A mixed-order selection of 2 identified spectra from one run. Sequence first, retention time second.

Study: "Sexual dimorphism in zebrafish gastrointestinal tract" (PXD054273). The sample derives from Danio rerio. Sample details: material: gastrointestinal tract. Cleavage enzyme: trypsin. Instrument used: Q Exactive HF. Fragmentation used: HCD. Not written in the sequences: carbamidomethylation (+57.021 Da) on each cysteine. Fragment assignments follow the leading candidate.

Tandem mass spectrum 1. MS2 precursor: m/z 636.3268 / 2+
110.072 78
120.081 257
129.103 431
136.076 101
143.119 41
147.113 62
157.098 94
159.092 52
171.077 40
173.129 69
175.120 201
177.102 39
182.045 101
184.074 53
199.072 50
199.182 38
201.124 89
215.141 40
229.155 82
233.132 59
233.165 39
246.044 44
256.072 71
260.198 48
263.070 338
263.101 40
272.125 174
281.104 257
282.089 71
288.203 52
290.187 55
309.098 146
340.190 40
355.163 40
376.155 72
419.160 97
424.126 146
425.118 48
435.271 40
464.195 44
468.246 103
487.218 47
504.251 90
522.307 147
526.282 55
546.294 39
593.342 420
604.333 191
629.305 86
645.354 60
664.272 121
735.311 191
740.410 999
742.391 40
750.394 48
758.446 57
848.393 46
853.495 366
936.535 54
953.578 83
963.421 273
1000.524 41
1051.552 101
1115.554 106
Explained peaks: 120.081 -> immonium F, 129.103 -> a2, 157.098 -> b2, 175.120 -> y1, 263.070 -> internal-DM(+15.99), 272.125 -> b3, 288.203 -> y2, 355.163 -> b4-CH4SO, 376.155 -> internal-DM(+15.99)I, 419.160 -> b4, 435.271 -> y3, 468.246 -> b5-CH4SO, 522.307 -> y4, 593.342 -> y5, 604.333 -> p-CH4SO 2+, 740.410 -> y6, 853.495 -> y7, 936.535 -> y8-CH4SO, 1000.524 -> y8, 1051.552 -> y9-CH4SO, 1115.554 -> y9
Candidates, best first:
1. GVDM(+15.99)IFASFIR	99%
Eluted at 73.0 min

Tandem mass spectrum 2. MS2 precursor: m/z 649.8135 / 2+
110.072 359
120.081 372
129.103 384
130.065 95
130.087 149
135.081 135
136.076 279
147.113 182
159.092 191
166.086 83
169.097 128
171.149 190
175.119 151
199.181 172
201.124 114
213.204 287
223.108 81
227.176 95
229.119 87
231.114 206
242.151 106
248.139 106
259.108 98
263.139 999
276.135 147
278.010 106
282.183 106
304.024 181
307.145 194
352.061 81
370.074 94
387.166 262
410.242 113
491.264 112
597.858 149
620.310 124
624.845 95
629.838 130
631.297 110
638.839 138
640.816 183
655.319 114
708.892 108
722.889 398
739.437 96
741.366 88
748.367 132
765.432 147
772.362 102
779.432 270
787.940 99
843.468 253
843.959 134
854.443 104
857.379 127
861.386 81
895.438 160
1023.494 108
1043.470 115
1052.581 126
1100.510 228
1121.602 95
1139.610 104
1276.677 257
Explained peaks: 120.081 -> immonium F, 129.103 -> y1-H2O, 130.087 -> y1-NH3, 147.113 -> y1, 248.139 -> a2, 259.108 -> b2-NH3, 276.135 -> b2, 307.145 -> y2, 387.166 -> b3-NH3, 491.264 -> y4, 620.310 -> y5, 640.816 -> p-H2O 2+, 748.367 -> y6, 861.386 -> b7-H2O, 895.438 -> y7, 1023.494 -> y8
Candidates, best first:
1. QFQFQEALCK	99%
Eluted at 51.3 min